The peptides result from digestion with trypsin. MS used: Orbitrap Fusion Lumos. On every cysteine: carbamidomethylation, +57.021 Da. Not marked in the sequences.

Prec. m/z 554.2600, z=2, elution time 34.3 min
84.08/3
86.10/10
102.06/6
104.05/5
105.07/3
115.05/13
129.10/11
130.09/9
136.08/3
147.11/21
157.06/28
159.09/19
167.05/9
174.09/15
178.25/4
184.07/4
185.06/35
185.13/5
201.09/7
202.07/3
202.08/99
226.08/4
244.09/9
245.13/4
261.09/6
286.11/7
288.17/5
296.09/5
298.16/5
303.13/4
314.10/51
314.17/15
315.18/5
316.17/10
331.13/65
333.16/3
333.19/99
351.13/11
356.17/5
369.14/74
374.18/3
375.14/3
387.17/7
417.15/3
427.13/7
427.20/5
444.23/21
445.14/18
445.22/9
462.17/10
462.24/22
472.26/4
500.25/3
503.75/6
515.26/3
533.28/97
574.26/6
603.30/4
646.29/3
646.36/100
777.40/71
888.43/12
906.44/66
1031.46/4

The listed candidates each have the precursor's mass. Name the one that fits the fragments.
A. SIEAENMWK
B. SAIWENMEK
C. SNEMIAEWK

The answer is C. Series b and y, matched ions: 2 for A, 1 for B and 11 for C.

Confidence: confident, 99%
What each peak is:
- 646.36: y5
- 333.19: y2
- 202.08: b2
- 533.28: y4
- 777.40: y6
- 906.44: y7
- 331.13: b3
- 314.10: b3-NH3
- 185.06: b2-NH3
- 462.24: y3
- 444.23: y3-H2O
- 147.11: y1
- 159.09: imm. W
- 445.14: b4-NH3
- 174.09: a2
- 314.17: internal IAE
- 888.43: y7-H2O
- 129.10: y1-H2O
- 316.17: y2-NH3
- 86.10: imm. L/I
- 462.17: b4
- 445.22: y3-NH3
- 244.09: internal NE
- 130.09: y1-NH3
- 387.17: internal AEW
- 201.09: internal AE
- 102.06: imm. E
- 261.09: internal EM
- 185.13: internal IA
- 104.05: imm. M
- 315.18: y2-H2O
- 356.17: internal EMI-H2O
- 303.13: a3
- 226.08: internal NE-H2O
- 184.07: b2-H2O
- 245.13: internal MI
- 515.26: y4-H2O
- 374.18: internal EMI
- 500.25: internal IAEW
- 646.29: b6
- 375.14: internal NEM
- 84.08: imm. K-NH3